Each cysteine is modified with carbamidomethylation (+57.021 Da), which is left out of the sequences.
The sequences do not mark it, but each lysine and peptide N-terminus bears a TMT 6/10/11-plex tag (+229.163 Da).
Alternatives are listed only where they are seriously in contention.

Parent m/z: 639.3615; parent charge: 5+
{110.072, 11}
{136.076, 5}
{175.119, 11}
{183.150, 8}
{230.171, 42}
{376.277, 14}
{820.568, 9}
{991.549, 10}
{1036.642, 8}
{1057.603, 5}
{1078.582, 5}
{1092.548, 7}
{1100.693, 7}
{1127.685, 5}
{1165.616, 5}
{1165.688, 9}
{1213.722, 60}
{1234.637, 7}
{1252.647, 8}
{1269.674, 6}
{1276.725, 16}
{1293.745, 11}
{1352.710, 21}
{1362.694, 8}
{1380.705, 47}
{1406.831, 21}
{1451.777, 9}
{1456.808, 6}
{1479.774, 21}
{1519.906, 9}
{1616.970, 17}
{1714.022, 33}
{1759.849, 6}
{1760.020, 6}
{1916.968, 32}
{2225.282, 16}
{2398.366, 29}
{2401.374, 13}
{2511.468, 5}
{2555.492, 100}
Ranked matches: {"SDSDKSSSQVPPILQETDKSK": 0.99}
Formula: C126[13C]16H238N30[15N]4O47
Theoretical neutral mass: 3191.7697 Da
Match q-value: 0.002
Protein match: Protein LYRIC (MTDH, Q86UE4)
Species: Homo sapiens
Measured neutral mass: 3191.771 Da
Order not shown by the fragments: S1-K5, T17-D18, K19-S20
Explained peaks:
tag ion 230.171
y1 376.277
y3 820.568
b5 991.549
y5 1036.642
b6 1078.582
b7 1165.616
y6 1165.688
b8-18 1234.637
b8 1252.647
y7-17 1276.725
y7 1293.745
a9 1352.710
b9-18 1362.694
b9 1380.705
y8 1406.831
a10 1451.777
b10 1479.774
y9 1519.906
y10 1616.970
y11 1714.022

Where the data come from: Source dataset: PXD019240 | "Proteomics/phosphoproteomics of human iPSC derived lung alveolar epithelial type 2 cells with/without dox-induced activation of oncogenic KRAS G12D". Sample from Homo sapiens. The sample was digested using trypsin. Instrument: Q Exactive HF-X. The software merged each recognised isotope cluster into one peak at charge 1.